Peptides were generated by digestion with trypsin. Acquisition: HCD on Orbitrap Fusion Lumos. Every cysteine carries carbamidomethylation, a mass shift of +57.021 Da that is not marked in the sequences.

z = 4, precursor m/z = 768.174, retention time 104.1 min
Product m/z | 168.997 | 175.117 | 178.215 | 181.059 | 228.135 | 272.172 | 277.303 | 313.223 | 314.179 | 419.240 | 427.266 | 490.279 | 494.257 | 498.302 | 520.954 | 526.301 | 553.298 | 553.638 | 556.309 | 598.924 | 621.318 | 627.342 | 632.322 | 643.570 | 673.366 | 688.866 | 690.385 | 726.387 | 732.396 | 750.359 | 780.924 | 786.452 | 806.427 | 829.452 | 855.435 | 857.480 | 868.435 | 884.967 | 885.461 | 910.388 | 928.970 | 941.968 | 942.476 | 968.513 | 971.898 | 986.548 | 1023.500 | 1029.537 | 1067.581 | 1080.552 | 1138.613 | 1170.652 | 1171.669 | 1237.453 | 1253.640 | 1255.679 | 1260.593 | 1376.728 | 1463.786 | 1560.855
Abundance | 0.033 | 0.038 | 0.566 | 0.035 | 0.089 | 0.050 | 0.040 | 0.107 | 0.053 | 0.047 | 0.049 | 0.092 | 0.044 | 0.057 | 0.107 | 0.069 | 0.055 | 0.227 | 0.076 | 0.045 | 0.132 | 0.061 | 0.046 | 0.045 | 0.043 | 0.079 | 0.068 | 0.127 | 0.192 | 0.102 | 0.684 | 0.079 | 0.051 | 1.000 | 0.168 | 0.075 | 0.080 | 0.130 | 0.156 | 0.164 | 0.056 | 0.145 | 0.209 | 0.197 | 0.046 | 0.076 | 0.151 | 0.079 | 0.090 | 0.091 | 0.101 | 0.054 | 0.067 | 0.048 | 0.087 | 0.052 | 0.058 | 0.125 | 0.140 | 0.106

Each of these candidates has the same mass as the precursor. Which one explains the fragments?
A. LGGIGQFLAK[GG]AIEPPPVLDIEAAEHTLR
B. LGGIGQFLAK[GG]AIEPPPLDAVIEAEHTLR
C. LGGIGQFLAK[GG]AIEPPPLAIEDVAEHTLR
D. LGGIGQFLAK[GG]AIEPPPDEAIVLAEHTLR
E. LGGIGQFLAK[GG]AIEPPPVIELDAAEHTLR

Pick B, LGGIGQFLAK[GG]AIEPPPLDAVIEAEHTLR. Matching the b and y ions to the spectrum gives 15 for A, 20 for B, 16 for C, 15 for D and 15 for E.

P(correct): 99%
Interpreted peaks: y1 at 175.117 | b3 at 228.135 | int(AK[GG]) at 314.179 | int(LAK[GG]) at 427.266 | int(PPLDA) at 494.257 | a6 at 498.302 | y14^3+ at 520.954 | b6 at 526.301 | y15^3+ at 553.298 | int(K[GG]AIE) at 556.309 | b7 at 673.366 | y6 at 726.387 | y13^2+ at 732.396 | y14^2+ at 780.924 | b8 at 786.452 | y15^2+ at 829.452 | y7 at 855.435 | b9 at 857.480 | y16-H2O^2+ at 884.967 | y16-NH3^2+ at 885.461 | y8 at 968.513 | y9 at 1067.581 | y10 at 1138.613 | b11 at 1170.652 | y11 at 1253.640 | y13 at 1463.786 | y14 at 1560.855